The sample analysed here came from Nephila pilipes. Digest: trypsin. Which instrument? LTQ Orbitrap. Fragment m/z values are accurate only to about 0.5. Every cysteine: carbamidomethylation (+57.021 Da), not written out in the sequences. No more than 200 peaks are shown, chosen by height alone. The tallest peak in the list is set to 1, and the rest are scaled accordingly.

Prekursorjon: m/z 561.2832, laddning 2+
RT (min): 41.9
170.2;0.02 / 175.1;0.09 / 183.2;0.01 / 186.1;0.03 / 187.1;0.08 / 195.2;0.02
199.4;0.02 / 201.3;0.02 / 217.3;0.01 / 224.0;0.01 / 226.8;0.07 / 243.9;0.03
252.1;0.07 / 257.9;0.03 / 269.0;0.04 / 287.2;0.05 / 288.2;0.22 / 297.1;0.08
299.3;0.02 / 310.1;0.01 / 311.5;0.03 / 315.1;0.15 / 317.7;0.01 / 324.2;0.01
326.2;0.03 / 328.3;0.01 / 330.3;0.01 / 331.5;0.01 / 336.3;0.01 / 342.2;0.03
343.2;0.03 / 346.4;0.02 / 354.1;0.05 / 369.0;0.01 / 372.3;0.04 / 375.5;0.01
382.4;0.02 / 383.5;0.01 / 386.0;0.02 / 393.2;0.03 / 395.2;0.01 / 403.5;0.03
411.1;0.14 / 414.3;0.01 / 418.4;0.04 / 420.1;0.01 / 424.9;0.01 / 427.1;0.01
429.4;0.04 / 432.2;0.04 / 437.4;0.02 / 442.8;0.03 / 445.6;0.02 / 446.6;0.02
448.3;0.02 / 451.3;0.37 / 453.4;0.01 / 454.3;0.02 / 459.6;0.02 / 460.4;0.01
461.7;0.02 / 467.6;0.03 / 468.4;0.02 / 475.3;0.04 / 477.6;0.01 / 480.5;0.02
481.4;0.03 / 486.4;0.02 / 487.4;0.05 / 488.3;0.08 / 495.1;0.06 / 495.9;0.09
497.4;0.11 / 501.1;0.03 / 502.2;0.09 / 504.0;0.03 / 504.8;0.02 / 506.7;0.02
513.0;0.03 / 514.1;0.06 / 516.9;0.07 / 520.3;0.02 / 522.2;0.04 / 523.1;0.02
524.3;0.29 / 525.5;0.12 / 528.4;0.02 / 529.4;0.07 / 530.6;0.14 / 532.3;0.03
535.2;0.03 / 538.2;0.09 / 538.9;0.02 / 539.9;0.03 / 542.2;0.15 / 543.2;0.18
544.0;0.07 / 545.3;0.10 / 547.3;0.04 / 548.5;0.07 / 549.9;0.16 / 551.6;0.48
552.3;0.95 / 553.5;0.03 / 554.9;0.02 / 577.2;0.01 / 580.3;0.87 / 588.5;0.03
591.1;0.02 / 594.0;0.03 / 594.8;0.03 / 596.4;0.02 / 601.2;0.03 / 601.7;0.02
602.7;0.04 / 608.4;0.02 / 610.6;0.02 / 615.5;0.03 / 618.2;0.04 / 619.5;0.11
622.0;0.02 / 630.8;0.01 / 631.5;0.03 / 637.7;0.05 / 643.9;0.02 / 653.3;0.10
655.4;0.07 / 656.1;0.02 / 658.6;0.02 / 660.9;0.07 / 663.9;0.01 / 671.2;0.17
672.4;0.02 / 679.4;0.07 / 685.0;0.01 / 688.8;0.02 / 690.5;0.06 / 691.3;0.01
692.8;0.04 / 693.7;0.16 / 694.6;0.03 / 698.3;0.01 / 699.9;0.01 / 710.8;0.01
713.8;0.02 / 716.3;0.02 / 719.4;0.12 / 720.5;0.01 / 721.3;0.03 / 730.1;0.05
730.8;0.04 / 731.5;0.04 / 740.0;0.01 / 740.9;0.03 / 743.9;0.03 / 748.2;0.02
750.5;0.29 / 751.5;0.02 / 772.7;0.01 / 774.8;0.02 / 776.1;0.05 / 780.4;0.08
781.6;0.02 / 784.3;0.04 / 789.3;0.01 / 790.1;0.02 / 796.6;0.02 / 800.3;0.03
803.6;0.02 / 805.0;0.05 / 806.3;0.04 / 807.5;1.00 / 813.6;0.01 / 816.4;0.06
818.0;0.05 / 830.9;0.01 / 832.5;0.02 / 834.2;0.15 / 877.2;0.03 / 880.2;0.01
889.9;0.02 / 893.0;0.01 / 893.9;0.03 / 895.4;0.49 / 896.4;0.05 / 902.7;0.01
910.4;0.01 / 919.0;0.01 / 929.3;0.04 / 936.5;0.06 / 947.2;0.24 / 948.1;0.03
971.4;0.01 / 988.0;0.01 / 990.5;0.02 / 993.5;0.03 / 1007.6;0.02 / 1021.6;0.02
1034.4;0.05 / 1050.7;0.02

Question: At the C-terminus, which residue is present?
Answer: Arginine, R.

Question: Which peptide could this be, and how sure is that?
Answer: AGGEGGIEYIR
Posterior probability: 99%
Other possibilities: -

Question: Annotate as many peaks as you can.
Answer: 175.1: y1, 288.2: y2, 451.3: y3, 580.3: y4, 750.5: y6, 807.5: y7, 936.5: y8, 993.5: y9, 497.4: y9^2+, 186.1: b3, 315.1: b4, 542.2: b7, 671.2: b8, 834.2: b9, 947.2: b10, 297.1: b4-H2O, 354.1: b5-H2O, 411.1: b6-H2O, 524.3: b7-H2O, 653.3: b8-H2O, 552.3: p-H2O^2+, 525.5: b7-H2O M+1, 751.5: y6 M+1, 948.1: b10 M+1